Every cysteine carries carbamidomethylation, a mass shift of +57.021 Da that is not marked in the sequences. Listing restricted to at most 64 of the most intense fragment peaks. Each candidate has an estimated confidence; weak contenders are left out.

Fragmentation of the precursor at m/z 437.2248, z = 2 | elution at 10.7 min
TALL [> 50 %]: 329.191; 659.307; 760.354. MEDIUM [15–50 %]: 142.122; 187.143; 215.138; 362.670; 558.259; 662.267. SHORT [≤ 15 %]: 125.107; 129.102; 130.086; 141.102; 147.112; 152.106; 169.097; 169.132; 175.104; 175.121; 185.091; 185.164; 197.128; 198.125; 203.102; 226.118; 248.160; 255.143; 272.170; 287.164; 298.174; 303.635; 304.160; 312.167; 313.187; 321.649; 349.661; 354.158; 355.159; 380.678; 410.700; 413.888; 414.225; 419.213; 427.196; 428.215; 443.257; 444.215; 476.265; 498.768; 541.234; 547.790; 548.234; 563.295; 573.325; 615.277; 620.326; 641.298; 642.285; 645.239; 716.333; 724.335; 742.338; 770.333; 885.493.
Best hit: LTTNDGPR [secure]
Calculated monoisotopic mass: 872.4352 Da | Precursor error: -0.2 ppm | Intensity explained: 60% | Bond coverage: 6 of 7 | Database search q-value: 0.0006 | Source protein: Coronin-7 (pod-1, K8ESK9) | Taxon: Caenorhabditis elegans | Order not fixed by the main ion series: P7-R8
Peak labels:
y6: 659.307
y7: 760.354
y3: 329.191
a2: 187.143
y5: 558.259
b2: 215.138
b2-H2O: 197.128
y4: 444.215
int. TT-H2O: 185.091
y7-H2O: 742.338
y6-NH3: 642.285
int. TT: 203.102
y5-NH3: 541.234
y2: 272.170
b3-H2O: 298.174
y3-NH3: 312.167
y2-NH3: 255.143
parent-H2O²⁺: 428.215
y6-H2O: 641.298
y7²⁺: 380.678

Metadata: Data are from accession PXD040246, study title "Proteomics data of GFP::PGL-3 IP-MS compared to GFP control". The sample material stems from Caenorhabditis elegans. Recorded for this sample: material: embryos; treatment: heat stress (26 °C); extract: GFP-Trap immunoprecipitation. Peptides were produced with trypsin as the protease. Setup: Orbitrap Exploris 480, HCD.